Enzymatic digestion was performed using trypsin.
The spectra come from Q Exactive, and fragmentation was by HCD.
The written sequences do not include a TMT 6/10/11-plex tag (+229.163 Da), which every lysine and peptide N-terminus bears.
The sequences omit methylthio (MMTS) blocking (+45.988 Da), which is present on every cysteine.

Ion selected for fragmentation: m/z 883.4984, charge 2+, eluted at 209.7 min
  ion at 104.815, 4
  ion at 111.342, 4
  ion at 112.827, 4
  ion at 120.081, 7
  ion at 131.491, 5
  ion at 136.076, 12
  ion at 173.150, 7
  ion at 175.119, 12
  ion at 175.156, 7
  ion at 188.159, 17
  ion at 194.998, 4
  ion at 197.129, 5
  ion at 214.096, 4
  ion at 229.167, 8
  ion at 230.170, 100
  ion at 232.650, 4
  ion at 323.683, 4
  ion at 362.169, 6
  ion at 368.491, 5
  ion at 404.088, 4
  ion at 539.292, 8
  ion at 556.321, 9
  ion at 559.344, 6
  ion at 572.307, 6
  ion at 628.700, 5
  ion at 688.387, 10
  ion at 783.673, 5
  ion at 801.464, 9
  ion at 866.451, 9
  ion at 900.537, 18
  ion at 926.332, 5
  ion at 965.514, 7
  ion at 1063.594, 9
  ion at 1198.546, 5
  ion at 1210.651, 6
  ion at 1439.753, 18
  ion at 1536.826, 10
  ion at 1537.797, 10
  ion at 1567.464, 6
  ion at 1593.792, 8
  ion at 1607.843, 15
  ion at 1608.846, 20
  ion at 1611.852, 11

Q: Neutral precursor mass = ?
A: 1764.982 Da; that is (m/z − 1.00728) times 2.

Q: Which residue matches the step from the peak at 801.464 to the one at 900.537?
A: That is a gap of 99.073, so it matches valine (V) (residue mass 99.068).

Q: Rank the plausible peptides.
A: PPYTIVYFPVQGR
Estimated confidence: secure

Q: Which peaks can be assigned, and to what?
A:
175.119 y1
556.321 y5
866.451 y7
965.514 y8
1439.753 y12
688.387 b4
801.464 b5
900.537 b6
1063.594 b7
1210.651 b8
539.292 y5-NH3
559.344 a3
362.169 internal PYT
120.081 imm(F)
136.076 imm(Y)
230.170 tag ion